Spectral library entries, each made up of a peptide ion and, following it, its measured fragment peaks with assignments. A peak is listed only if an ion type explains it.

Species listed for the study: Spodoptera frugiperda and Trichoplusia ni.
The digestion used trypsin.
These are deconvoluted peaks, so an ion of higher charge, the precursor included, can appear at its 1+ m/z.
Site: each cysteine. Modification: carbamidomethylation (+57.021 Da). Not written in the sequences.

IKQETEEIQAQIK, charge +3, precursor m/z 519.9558
129.102;1.000 = y1-H2O
130.086;0.326 = y1-NH3
147.113;0.544 = y1
242.186;0.126 = b2
260.197;0.282 = y2
313.187;0.081 = int. IQA
328.161;0.243 = int. QAQ
342.129;0.084 = int. ETE-H2O
360.140;0.079 = int. ETE
370.245;0.152 = b3
371.228;0.158 = y3-NH3
388.258;0.083 = y3
459.293;0.458 = y4
570.326;0.425 = y5-NH3
587.352;0.443 = y5
700.439;0.171 = y6
840.410;0.136 = b7-H2O
858.420;0.170 = b7
Reliability: very high